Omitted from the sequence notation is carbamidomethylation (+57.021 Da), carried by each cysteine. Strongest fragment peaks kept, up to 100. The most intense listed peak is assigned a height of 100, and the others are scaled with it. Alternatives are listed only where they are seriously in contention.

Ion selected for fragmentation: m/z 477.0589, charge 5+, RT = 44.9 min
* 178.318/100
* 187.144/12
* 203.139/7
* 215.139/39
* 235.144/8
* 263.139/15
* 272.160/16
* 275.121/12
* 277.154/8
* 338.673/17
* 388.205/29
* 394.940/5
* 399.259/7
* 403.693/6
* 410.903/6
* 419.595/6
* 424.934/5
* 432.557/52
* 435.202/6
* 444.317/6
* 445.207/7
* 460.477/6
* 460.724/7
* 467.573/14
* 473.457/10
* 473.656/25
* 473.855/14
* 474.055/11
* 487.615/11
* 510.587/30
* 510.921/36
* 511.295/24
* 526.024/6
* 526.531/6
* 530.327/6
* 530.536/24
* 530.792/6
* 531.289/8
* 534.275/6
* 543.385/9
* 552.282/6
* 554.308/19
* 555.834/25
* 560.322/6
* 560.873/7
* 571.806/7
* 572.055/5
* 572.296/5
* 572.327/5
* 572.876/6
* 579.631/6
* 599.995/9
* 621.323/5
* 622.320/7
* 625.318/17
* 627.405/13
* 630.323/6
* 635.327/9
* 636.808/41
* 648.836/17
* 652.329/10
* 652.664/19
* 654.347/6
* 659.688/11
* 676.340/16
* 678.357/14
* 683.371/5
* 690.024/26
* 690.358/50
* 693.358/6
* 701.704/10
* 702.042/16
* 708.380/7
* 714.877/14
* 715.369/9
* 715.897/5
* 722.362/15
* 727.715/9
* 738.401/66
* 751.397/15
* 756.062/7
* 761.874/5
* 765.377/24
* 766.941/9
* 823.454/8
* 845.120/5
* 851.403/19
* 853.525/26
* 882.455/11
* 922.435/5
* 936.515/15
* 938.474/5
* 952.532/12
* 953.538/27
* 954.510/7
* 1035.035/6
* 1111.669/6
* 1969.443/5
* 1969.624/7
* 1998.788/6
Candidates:
* VYAAYHEAVNHKEQPTVILAK (prob. 0.99)
Calculated monoisotopic mass: 2380.2539 Da; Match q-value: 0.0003; Order taken from the database: V9-H11, Q14-T16
Assigned peaks: 444.32: y4, 543.39: y5, 659.69: y17 3+, 683.37: y18 3+, 853.53: z8, 555.83: z10 2+, 487.62: z13 3+, 511.30: z14 3+, 554.31: z15 3+, 600.00: z16 3+, 654.35: z17 3+, 701.70: z19 3+, 756.06: z20 3+, 263.14: b2, 722.36: c6, 851.40: c7, 922.44: c8, 636.81: c11 2+, 467.57: c12 3+, 765.38: c13 2+, 510.59: c13 3+, 652.33: c17 3+, 690.02: c18 3+, 727.72: c19 3+, 751.40: c20 3+, 627.41: y6-NH3, 203.14: z2+H, 1111.67: z10+H, 235.14: a2, 473.46: p-H2O 5+, 473.66: p-NH3 5+, 473.86: p-NH3 5+ isotope, 474.06: p-NH3 5+ 2nd isotope, 510.92: c13 3+ isotope, 652.66: c17 3+ isotope, 690.36: c18 3+ isotope, 702.04: z19 3+ isotope

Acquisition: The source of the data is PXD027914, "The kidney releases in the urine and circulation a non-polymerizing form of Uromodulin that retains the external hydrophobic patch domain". Peptides were generated by digestion with trypsin. The data were collected using EThcD fragmentation.